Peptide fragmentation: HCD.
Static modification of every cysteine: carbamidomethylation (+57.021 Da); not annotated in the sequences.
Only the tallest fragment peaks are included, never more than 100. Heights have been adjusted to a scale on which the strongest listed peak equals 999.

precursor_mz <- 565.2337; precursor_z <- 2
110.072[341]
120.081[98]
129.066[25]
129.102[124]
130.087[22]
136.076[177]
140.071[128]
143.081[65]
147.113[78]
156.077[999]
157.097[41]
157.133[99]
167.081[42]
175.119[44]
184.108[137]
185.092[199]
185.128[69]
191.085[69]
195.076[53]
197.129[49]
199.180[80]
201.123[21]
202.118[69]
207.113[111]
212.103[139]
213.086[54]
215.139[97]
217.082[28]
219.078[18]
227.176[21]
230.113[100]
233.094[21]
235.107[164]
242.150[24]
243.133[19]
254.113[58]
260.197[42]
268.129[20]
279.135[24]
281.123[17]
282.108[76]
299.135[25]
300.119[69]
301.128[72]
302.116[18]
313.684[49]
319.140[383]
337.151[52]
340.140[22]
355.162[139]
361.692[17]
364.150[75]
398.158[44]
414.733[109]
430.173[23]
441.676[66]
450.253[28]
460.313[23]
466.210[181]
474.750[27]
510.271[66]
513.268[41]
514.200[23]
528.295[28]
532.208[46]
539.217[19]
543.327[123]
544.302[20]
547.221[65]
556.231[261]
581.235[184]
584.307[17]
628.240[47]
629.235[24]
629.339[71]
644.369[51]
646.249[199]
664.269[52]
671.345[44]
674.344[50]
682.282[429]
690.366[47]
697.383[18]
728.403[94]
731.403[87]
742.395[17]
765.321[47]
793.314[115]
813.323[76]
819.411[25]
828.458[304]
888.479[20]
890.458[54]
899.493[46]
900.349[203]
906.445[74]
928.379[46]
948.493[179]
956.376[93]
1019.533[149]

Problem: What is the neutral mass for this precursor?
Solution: Taking the proton mass 1.00728 off the m/z and then multiplying by 2 gives 1128.453 Da.

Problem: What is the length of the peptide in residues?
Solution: Peptide length = 9 residues.

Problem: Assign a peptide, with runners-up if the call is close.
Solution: QTSMTDFYH, very high, 99%

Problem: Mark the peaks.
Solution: immonium H 110.07; immonium F 120.08; immonium Y 136.08; y1 156.08; internal SM-CO 191.09; a2 202.12; b2-H2O 212.10; b2-NH3 213.09; internal TD 217.08; internal SM 219.08; b2 230.11; internal MT 233.09; b3-H2O 299.14; b3-NH3 300.12; y2-H2O 301.13; y2 319.14; internal TDF 364.15; y6-H2O²⁺ 398.16; b4-H2O 430.17; y7-H2O²⁺ 441.68; y3 466.21; b5-NH3 532.21; parent-H2O²⁺ 556.23; y4 581.24; b6-H2O 646.25; y5 682.28; b7-H2O 793.31; y6 813.32; y7 900.35; b8-H2O 956.38